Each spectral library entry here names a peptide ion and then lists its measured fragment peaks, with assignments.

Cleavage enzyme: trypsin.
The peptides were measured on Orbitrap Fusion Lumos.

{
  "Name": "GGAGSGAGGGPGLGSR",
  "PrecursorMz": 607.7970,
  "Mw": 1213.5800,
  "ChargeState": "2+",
  "mass": [120.080,157.133,158.092,175.118,185.127,187.070,219.148,235.118,244.164,247.144,286.172,304.164,312.130,319.169,326.146,344.156,355.196,364.161,373.207,433.205,440.186,491.225,573.270,586.331,589.302,590.294,611.346,636.302,637.312,643.350,700.367,739.385,740.379,757.392,828.429,841.432,885.446,928.463,973.480,1029.511],
  "rel": [10,29,18,100,17,11,13,80,13,13,9,15,10,11,15,58,28,84,12,11,10,26,15,19,17,68,14,17,62,10,21,11,12,87,31,20,54,36,10,46],
  "annotation": ["","","a(3)+","y(1)+","","","","","","","","","b(5)-H2O+","y(3)+","","","","","","","b(7)-H2O+","","","y(6)+","","","","","","y(7)+","y(8)+","y(9)-H2O+","y(9)-NH3+","y(9)+","y(10)+","","y(11)+","","","y(13)+"]
}
Est. probability: 0.99

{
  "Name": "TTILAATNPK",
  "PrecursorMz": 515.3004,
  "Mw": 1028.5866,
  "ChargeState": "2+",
  "mass": [104.053,110.071,130.065,130.086,133.043,141.102,147.112,159.091,195.087,203.102,244.123,298.175,310.114,319.161,328.126,329.156,411.182,438.210,456.219,483.232,487.240,530.291,569.305,584.293,601.330,612.288,616.346,655.329,683.325,714.409,715.427,729.332,786.374,814.369,827.496,860.373,931.410,974.402,1059.484,1543.693],
  "rel": [13,15,8,7,6,7,7,6,5,6,23,8,8,16,5,11,7,6,36,7,34,7,15,50,18,10,5,22,57,19,5,52,5,15,9,52,29,9,6,100],
  "annotation": ["","","","y(1)-NH3+","","","y(1)+","","","b(2)+","","b(3)-H2O+","","","","","","","","","","y(5)+","","","y(6)+","","","","","y(7)+","","","","","y(8)+","","","","",""]
}
Est. probability: 0.99

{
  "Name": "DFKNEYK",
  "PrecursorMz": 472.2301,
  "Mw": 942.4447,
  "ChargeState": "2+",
  "mass": [110.071,120.080,129.102,130.086,133.042,136.075,145.097,147.113,175.087,175.119,213.087,217.097,230.113,235.107,244.092,276.168,310.175,332.665,341.183,357.712,372.186,407.155,421.209,439.219,450.233,454.265,463.718,504.277,505.241,535.255,536.238,553.260,617.362,634.273,664.329,678.362,681.357,716.369,771.439,828.426],
  "rel": [7,28,100,25,5,32,8,47,4,7,5,5,4,71,14,8,44,4,8,4,11,6,9,5,7,10,4,4,6,7,8,45,5,12,7,6,55,5,6,48],
  "annotation": ["","immonium F","y(1)-H2O+","y(1)-NH3+","","immonium Y","","y(1)+","","","","","","a(2)+","NE internal","FK internal","y(2)+","y(5)-NH3++","y(5)++","","KNE internal","NEY internal","y(3)-H2O+","y(3)+","","","precursor-NH3++","","b(4)+","y(4)-H2O+","y(4)-NH3+","y(4)+","","","y(5)-NH3+","","y(5)+","","","y(6)+"]
}
Est. probability: 0.99